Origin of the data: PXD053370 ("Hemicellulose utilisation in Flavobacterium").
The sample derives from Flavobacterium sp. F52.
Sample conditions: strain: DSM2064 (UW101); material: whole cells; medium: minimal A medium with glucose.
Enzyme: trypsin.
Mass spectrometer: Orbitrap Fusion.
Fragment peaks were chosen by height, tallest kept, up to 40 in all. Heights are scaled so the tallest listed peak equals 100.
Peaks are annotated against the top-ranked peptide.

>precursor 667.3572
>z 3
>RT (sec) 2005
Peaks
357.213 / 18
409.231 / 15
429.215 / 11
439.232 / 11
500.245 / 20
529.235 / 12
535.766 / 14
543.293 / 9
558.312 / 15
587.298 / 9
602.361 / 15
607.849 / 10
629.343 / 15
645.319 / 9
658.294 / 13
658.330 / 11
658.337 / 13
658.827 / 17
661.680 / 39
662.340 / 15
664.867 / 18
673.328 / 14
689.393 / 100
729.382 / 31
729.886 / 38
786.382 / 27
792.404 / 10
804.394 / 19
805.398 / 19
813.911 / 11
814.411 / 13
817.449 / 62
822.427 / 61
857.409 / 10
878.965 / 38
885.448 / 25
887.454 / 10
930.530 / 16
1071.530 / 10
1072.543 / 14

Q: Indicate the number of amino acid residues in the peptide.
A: The peptide has 17 residues.

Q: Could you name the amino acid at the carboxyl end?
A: It is arginine (R).

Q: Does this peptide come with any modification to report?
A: No reportable modification.

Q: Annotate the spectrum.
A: 357.213 is b3; 409.231 is y7 2+; 429.215 is internal LWE; 500.245 is b8 2+; 529.235 is internal WENV; 535.766 is b9 2+; 543.293 is b4; 558.312 is y10 2+; 602.361 is y5; 607.849 is y11 2+; 661.680 is prec-NH3 3+; 664.867 is y12 2+; 689.393 is y6; 729.382 is y13 2+; 729.886 is y13 2+ isotope; 786.382 is b6; 813.911 is y14-NH3 2+; 814.411 is y14-NH3 2+ isotope; 817.449 is y7; 822.427 is y14 2+; 878.965 is y15 2+; 885.448 is b7; 930.530 is y8

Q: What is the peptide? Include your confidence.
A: DKLWENVNALQSGLKER
Reliability: 0.99

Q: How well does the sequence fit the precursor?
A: Referenced to the computed m/z of 667.3568, the error is +0.5 ppm.

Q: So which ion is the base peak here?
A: For m/z 689.393, the assignment is y6: the last 6 residues (SGLKER), charge 1+.

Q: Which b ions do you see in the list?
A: b3, b4, b6, b7, b8 and b9.

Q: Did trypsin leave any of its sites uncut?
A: Missed after K2 and K15; count 2.